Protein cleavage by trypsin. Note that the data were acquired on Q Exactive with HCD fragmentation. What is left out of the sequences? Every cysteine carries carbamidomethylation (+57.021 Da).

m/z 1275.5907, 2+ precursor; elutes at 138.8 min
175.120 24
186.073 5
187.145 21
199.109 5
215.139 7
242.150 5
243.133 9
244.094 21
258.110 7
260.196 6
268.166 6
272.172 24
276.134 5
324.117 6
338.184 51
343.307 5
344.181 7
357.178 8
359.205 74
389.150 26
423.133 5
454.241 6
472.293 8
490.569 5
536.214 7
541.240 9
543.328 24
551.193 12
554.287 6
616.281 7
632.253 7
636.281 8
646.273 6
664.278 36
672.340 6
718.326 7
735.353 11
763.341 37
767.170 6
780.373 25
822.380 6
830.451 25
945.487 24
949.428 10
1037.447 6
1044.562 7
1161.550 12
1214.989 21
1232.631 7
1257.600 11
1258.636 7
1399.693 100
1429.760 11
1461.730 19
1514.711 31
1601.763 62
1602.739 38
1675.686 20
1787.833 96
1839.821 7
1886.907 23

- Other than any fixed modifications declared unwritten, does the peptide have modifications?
  No, nothing to report.

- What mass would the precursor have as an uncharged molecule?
  Using (m/z − 1.00728) × 2, the mass is 2549.167 Da.

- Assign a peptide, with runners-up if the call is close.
  GAFCDLVWSDPEEVDTWAISPR
Confidence: almost certain, 99%
Other possibilities: none

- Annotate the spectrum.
  175.120 = y1, 272.172 = y2, 276.134 = b3, 359.205 = y3, 389.150 = internal CDL, 423.133 = internal FCD, 472.293 = y4, 543.328 = y5, 551.193 = b5, 636.281 = a6, 646.273 = b6-H2O, 664.278 = b6, 735.353 = a7, 763.341 = b7, 830.451 = y7, 945.487 = y8, 949.428 = b8, 1044.562 = y9, 1399.693 = y12, 1514.711 = y13, 1601.763 = y14, 1787.833 = y15, 1886.907 = y16

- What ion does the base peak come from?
  The peak at m/z 1399.693 is the ion y12, which here means the last 12 residues (PEEVDTWAISPR), charge 1+.

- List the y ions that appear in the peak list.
  y1, y2, y3, y4, y5, y7, y8, y9, y12, y13, y14, y15 and y16.

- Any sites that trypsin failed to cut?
  There are none.